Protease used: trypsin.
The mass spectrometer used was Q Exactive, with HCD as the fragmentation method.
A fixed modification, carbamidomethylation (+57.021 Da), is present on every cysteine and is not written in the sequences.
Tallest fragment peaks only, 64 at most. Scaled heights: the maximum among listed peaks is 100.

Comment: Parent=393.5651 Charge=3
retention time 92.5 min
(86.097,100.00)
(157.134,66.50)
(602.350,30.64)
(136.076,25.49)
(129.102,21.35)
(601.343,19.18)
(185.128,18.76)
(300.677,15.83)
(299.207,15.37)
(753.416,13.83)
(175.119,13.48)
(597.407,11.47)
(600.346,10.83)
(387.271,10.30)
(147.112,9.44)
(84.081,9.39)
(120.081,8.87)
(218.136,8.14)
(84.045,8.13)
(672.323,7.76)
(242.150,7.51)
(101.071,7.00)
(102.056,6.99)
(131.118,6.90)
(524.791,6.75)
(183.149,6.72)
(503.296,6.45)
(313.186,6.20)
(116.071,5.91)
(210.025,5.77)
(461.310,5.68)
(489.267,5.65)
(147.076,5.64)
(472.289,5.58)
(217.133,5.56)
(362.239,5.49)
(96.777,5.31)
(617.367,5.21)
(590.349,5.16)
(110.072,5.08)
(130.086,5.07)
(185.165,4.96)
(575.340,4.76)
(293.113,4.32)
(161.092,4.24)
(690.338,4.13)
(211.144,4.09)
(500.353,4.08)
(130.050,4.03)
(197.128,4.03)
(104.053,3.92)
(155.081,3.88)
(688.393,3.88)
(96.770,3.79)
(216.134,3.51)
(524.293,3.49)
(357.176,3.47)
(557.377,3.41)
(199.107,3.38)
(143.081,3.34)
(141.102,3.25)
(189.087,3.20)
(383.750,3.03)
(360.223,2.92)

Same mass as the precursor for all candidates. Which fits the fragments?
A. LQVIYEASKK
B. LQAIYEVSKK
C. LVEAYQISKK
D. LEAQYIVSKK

The answer is B. Matched b and y ions by option: 4 for A, 7 for B, 2 for C and 3 for D.

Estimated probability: 99%
Matched peaks: 147.112 = y1, 362.239 = y3, 461.310 = y4, 590.349 = y5, 753.416 = y6, 242.150 = b2, 313.186 = b3, 129.102 = y1-18, 130.086 = y1-17, 524.293 = y9-18(2+), 524.791 = y9-17(2+), 84.045 = imm E-18, 84.081 = imm K-17, 86.097 = imm L/I, 101.071 = imm Q, 102.056 = imm E, 136.076 = imm Y